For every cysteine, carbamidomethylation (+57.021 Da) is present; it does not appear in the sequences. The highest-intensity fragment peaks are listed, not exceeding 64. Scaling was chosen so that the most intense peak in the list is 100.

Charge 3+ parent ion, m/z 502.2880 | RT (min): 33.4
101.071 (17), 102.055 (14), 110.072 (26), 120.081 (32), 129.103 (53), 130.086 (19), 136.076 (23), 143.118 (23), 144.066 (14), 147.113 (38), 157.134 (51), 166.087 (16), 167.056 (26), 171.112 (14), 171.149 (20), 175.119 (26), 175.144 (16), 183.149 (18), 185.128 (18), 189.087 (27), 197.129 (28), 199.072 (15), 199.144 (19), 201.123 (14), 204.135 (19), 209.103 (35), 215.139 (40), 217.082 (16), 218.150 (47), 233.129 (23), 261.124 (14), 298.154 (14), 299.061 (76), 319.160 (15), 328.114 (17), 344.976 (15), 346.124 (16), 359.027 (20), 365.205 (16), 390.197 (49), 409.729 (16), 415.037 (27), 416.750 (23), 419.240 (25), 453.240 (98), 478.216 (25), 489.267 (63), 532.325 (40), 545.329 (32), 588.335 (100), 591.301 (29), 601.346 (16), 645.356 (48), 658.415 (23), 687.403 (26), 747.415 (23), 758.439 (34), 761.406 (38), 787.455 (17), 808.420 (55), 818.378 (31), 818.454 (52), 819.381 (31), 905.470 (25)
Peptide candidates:
#1 AHPLISQAVVVGDAK (0.99)
Error: +0.8 ppm
Explained intensity: 37%
Cleavages seen: 10 of 14
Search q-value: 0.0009
Organism: Mycobacterium tuberculosis
Order not fixed by the main ion series: A1-H2, P3-L4, S6-Q7, G12-D13
Ion assignments:
- immonium Q, 101.071
- immonium H, 110.072
- y1-H2O, 129.103
- y1-NH3, 130.086
- y1, 147.113
- y2-NH3, 201.123
- b2, 209.103
- y2, 218.150
- b7-H2O²⁺, 365.205
- y4, 390.197
- b8²⁺, 409.729
- b4, 419.240
- y5, 489.267
- b5, 532.325
- y6, 588.335
- b6-H2O, 601.346
- y7, 687.403
- b7, 747.415
- y8, 758.439
- b8, 818.454

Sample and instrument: The study covers Homo sapiens and Mycobacterium tuberculosis H37Rv. Recorded for this sample: material: exhaled breath condensate; extract: total protein, trypsin digest. Proteins were cut into peptides with trypsin. The instrument was Q Exactive HF-X.